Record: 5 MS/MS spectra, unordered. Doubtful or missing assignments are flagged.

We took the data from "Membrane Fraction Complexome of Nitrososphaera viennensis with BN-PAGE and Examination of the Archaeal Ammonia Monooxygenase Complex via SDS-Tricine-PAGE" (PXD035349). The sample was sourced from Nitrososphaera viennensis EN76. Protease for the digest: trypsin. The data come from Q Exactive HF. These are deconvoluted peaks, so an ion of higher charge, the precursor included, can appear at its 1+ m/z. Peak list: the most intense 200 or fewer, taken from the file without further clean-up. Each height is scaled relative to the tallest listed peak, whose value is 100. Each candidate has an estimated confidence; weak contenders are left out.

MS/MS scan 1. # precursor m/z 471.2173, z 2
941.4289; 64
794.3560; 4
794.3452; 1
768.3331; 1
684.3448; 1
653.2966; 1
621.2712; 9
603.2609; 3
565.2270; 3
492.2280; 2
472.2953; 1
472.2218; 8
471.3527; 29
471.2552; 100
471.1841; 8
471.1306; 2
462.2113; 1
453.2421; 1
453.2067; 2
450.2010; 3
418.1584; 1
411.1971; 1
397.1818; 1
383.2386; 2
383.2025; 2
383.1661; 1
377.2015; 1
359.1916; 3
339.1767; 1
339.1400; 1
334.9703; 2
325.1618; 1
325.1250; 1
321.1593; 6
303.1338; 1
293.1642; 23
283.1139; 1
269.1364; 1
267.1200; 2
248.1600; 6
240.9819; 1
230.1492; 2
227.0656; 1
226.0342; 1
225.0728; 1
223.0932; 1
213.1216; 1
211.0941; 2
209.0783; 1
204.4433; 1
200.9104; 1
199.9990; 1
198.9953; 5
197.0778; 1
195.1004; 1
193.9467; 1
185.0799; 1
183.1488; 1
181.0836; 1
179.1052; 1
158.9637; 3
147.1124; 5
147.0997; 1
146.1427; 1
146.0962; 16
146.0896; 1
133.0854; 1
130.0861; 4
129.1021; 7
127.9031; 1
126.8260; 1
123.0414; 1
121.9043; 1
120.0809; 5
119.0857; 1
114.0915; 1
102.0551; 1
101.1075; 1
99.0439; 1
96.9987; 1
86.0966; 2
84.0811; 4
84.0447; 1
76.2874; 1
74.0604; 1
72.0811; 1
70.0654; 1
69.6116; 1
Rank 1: [Delta:H(2)C(2)]-FFEDETK (prob. 80%)
Assignments:
74.0604  T immonium
84.0447  E-18 immonium
84.0811  K-17 immonium
101.1075  K immonium
102.0551  E immonium
120.0809  F immonium
129.1021  y1-18
130.0861  y1-17
146.0962  a1
147.0997  a1 M+1
147.1124  y1
230.1492  y2-18
248.1600  y2
293.1642  a2
321.1593  b2
359.1916  y3-18
377.2015  y3
450.2010  b3
462.2113  parent-18^2
492.2280  y4
565.2270  b4
603.2609  y5-18
621.2712  y5
768.3331  y6
941.4289  parent

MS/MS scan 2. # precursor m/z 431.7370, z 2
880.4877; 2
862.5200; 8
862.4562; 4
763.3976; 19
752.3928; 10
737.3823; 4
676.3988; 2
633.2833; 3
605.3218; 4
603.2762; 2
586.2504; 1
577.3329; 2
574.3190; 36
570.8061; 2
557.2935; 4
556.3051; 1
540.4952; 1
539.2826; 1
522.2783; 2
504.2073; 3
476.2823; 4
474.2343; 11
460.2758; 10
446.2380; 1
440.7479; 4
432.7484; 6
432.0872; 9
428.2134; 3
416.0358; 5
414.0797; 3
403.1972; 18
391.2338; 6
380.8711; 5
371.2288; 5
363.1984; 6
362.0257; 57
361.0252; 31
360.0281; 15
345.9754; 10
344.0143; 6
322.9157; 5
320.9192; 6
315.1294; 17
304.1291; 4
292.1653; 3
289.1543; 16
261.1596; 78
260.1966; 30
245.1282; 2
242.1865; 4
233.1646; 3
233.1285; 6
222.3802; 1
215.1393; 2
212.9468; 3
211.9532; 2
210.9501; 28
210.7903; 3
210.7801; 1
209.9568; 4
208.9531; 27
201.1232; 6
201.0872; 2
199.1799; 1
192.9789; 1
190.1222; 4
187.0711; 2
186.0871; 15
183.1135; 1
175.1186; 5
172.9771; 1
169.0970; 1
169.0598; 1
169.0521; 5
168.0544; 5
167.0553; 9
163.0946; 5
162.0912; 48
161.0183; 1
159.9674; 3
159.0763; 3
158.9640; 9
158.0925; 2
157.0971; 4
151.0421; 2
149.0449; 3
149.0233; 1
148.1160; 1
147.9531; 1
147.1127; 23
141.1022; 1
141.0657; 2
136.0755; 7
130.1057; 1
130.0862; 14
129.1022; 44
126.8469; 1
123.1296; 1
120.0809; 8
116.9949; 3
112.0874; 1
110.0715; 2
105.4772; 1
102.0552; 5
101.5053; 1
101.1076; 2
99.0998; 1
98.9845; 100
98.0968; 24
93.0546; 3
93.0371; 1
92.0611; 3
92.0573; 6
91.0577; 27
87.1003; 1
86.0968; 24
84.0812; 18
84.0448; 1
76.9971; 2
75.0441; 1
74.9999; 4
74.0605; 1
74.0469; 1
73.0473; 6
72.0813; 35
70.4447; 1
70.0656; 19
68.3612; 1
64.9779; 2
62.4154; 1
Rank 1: [Delta:H(2)C(2)]-VYNAELK (prob. 80%)
Assignments:
72.0813  V immonium
84.0448  E-18 immonium
84.0812  K-17 immonium
86.0968  L/I immonium
87.1003  L/I immonium M+1
98.0968  a1
99.0998  a1 M+1
101.1076  K immonium
102.0552  E immonium
129.1022  y1-18
130.0862  y1-17
130.1057  y1-18 M+1
136.0755  Y immonium
147.1127  y1
148.1160  y1 M+1
242.1865  y2-18
260.1966  y2
261.1596  a2
289.1543  b2
315.1294  NAE internal
371.2288  y3-18
403.1972  b3
428.2134  NAEL internal
446.2380  a4
460.2758  y4
474.2343  b4
556.3051  y5-18
557.2935  y5-17
574.3190  y5
586.2504  b5-17
603.2762  b5
737.3823  y6

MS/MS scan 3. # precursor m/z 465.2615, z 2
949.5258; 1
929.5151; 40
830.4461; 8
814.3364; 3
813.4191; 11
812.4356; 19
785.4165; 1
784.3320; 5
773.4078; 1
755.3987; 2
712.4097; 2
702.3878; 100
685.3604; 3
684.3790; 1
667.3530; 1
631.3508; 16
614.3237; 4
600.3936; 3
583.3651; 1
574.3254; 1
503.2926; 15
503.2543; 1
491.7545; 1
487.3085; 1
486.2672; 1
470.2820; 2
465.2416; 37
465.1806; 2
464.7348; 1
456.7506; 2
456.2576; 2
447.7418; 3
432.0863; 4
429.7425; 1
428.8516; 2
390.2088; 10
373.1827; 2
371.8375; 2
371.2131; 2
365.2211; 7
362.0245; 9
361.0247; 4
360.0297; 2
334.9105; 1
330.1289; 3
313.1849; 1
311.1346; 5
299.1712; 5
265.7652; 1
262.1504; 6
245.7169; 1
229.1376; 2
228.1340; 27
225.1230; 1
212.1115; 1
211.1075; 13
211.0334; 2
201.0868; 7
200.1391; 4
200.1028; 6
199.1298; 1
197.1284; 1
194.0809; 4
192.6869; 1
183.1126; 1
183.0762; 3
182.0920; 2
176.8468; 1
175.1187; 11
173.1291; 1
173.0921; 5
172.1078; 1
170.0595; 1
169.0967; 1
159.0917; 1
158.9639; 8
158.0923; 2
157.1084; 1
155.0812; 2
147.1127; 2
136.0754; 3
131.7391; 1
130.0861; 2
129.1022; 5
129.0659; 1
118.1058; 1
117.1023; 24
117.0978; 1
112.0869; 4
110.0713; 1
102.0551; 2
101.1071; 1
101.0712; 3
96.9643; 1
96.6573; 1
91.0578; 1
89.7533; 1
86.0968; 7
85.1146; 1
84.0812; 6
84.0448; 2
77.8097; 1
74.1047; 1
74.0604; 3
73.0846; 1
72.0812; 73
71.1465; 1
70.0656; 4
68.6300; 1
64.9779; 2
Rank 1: VQAQLQSR (prob. 99%)
Elemental formula: C38H68N14O13
Mass error: -0.6 ppm
Intensity explained: 65%
Cleavages seen: 7 of 7
Protein: Ammonia monooxygenase subunit B (amoB, A0A060HVN7)
Taxon: Nitrososphaera viennensis
Residues the ladder does not order: none
Assignments:
72.0812  V immonium
73.0846  V immonium M+1
84.0448  Q-17 immonium
86.0968  L/I immonium
101.0712  Q immonium
112.0869  R-17 immonium
157.1084  y1-18
158.0923  y1-17
172.1078  QA-28 internal
175.1187  y1
200.1028  QA internal
200.1391  a2
211.1075  b2-17
212.1115  b2-17 M+1
228.1340  b2
229.1376  b2 M+1
262.1504  y2
299.1712  b3
313.1849  AQL internal
373.1827  y3-17
390.2088  y3
456.2576  parent-18^2
456.7506  parent-17^2
486.2672  y4-17
503.2926  y4
614.3237  y5-17
631.3508  y5
684.3790  y6-18
685.3604  y6-17
702.3878  y6
755.3987  b7
812.4356  y7-18
813.4191  y7-17
830.4461  y7
929.5151  parent

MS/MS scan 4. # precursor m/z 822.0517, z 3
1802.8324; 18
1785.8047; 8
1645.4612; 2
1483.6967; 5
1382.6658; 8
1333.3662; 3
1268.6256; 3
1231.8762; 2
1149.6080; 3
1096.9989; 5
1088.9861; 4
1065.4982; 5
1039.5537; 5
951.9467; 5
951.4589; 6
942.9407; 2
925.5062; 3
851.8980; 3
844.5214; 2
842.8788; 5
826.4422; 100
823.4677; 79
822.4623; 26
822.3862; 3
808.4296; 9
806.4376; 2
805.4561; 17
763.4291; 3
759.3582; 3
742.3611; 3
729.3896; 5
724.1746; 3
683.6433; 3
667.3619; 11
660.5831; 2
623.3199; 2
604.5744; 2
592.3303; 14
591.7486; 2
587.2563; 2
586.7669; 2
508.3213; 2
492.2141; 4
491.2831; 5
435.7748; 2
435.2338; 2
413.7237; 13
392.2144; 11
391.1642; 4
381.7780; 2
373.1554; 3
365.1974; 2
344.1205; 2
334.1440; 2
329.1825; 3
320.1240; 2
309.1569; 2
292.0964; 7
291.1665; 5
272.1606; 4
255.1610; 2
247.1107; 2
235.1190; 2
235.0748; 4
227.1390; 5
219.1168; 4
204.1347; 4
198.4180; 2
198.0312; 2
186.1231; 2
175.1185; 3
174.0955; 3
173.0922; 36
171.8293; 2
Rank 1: TAVGSM[Oxidation]VTW[Dioxidation]TNNDNVPHTVTSGK (prob. 85%)
Elemental formula: C102H162N30O39S
Mass error: -0.1 ppm
Intensity explained: 58%
Cleavages seen: 17 of 22
Protein: Putative blue (Type 1) copper domain protein (NVIE_003430, A0A060HCS4)
Taxon: Nitrososphaera viennensis
Residues the ladder does not order: T1-A2, S5-M6, T8-W9, N12-D13, G22-K23
Assignments:
173.0922  b2
174.0955  b2 M+1
186.1231  y2-18
204.1347  y2
219.1168  M[Oxidation]V-28 internal
235.0748  SM[Oxidation] internal
235.1190  PH internal
247.1107  M[Oxidation]V internal
272.1606  b3
291.1665  y3
292.0964  GSM[Oxidation] internal
320.1240  TW[Dioxidation] internal
329.1825  b4
334.1440  SM[Oxidation]V internal
344.1205  NND internal
365.1974  y7^2
391.1642  VGSM[Oxidation] internal
392.2144  y4
413.7237  y8^2
435.2338  VPHT internal
491.2831  y5
592.3303  y6
623.3199  PHTVTS internal
729.3896  y7
742.3611  y14^2
808.4296  y8-18
826.4422  y8
842.8788  y15-17^2
925.5062  y9
942.9407  y17-17^2
951.4589  y17^2
1039.5537  y10
1096.9989  y20^2
1268.6256  y12
1382.6658  y13
1785.8047  y16-17
1802.8324  y16

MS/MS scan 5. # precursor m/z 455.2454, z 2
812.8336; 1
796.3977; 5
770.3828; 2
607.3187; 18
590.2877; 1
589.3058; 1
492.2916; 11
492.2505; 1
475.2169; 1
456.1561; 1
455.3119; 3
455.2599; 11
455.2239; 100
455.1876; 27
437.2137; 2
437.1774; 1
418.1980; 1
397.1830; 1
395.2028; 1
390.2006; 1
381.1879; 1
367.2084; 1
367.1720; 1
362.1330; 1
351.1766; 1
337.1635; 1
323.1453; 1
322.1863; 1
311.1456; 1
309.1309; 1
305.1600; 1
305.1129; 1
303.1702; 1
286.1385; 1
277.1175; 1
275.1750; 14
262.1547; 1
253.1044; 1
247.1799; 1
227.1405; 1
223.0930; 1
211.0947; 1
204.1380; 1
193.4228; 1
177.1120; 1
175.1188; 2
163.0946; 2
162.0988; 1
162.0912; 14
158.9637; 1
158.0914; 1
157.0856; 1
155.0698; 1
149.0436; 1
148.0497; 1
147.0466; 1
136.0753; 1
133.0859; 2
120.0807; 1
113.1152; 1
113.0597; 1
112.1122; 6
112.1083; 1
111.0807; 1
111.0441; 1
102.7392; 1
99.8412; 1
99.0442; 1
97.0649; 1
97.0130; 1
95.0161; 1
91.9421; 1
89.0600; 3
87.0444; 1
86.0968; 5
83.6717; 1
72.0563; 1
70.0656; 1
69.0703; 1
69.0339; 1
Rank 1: [Delta:H(2)C(2)]-IYDGLFR (prob. 85%)
Mass error: +0.7 ppm
Intensity explained: 26%
Cleavages seen: 6 of 6
Protein: succinate dehydrogenase (sdhA, A0A060HMQ1)
Taxon: Nitrososphaera viennensis
Residues the ladder does not order: none
Assignments:
86.0968  L/I immonium
112.1122  a1
113.1152  a1 M+1
120.0807  F immonium
136.0753  Y immonium
158.0914  y1-17
175.1188  y1
275.1750  a2
286.1385  DGL internal
303.1702  b2
305.1600  y2-17
322.1863  y2
390.2006  a3
418.1980  b3
475.2169  b4
492.2916  y4
589.3058  y5-18
590.2877  y5-17
607.3187  y5
770.3828  y6